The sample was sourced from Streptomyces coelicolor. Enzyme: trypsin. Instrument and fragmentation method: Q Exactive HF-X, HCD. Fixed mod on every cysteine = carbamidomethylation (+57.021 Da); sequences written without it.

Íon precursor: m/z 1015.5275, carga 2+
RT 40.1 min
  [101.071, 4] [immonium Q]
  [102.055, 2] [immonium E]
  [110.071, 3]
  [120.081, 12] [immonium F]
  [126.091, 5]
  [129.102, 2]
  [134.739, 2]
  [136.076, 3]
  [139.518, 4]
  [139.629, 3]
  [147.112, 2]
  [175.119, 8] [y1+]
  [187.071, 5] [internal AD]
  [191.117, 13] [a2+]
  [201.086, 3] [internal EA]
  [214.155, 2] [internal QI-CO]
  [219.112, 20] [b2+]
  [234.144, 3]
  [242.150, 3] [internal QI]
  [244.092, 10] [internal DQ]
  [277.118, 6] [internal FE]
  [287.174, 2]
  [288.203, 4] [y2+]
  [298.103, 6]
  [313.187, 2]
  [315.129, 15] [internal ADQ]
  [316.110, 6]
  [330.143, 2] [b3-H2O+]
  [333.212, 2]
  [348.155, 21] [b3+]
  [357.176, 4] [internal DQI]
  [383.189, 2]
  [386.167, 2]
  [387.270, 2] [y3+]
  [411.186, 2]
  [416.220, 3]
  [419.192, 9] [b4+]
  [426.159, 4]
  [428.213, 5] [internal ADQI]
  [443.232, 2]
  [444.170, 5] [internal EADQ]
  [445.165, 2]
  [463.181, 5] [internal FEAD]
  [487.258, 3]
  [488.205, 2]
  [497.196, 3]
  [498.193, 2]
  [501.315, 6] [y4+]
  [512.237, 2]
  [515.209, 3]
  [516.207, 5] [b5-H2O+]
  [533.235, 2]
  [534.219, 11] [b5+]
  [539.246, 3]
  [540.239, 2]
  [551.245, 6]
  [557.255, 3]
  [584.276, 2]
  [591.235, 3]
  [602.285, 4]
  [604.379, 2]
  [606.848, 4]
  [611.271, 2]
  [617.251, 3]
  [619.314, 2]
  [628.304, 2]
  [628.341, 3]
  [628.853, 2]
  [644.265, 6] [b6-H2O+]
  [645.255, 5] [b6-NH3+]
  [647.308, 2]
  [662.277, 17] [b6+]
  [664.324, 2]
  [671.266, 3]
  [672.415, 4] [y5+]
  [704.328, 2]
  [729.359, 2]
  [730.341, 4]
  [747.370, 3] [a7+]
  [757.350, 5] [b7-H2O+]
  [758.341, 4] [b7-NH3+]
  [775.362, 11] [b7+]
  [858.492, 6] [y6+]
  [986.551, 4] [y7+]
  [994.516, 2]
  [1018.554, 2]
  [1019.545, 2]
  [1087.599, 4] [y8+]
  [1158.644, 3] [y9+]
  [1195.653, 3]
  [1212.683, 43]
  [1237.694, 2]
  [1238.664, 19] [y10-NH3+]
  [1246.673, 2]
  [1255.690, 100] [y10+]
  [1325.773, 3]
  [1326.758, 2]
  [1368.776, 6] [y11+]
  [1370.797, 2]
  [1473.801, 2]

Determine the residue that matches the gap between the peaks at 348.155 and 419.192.
Spacing 71.037 -> alanine (A), residue mass 71.037.

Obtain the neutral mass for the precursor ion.
2029.040 Da, calculated as (m/z − 1.00728) × 2.

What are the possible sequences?
AFEADQIPATQWK[+43.0058]NVLR
Assignment confidence: fairly confident

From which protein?
RNA polymerase principal sigma factor HrdB (hrdB, P18183), residues 40 to 56.